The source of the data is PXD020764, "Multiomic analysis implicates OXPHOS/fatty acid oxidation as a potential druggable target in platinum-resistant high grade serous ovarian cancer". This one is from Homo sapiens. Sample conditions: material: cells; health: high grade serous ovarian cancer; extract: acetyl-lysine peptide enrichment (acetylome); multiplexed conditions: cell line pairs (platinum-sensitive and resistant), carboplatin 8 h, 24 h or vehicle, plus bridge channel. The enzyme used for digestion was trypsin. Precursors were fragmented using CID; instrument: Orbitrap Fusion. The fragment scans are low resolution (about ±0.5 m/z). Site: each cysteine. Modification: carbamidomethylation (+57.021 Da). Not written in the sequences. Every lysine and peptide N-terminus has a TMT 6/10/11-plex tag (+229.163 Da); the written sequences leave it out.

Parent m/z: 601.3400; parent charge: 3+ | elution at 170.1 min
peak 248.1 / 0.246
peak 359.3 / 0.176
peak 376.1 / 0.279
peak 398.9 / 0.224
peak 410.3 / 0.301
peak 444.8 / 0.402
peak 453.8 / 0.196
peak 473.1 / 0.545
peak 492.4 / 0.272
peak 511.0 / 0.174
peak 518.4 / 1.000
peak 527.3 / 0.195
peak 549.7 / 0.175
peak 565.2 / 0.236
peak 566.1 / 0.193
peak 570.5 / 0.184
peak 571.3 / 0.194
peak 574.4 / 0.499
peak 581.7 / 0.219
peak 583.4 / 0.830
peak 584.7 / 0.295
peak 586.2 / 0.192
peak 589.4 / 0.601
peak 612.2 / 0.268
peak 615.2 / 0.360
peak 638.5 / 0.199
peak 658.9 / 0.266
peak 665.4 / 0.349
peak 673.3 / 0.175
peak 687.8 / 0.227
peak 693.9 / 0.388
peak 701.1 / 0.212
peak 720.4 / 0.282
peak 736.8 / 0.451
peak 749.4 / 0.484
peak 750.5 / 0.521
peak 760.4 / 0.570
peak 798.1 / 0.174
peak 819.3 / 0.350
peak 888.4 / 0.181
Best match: TIYLVSFFEGLQR 0.90
Modifications: only the fixed ones
Calculated monoisotopic mass: 1800.9977 Da
Precursor error: +0.3 ppm
Share of listed intensity explained: 43%
Bonds covered: 8 of 12
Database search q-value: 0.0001
Protein: Intermembrane lipid transfer protein VPS13A (VPS13A, Q96RL7)
Location: 2485-2497
Labelled peaks:
mz,ion
444.8,b6-H2O^2
453.8,b6^2
473.1,y4
492.4,y8^2
518.4,b7-H2O^2
527.3,b7^2
665.4,b9^2
693.9,b10^2
720.4,b4
736.8,y12^2
749.4,y6
750.5,b11^2
819.3,b5
888.4,b6-H2O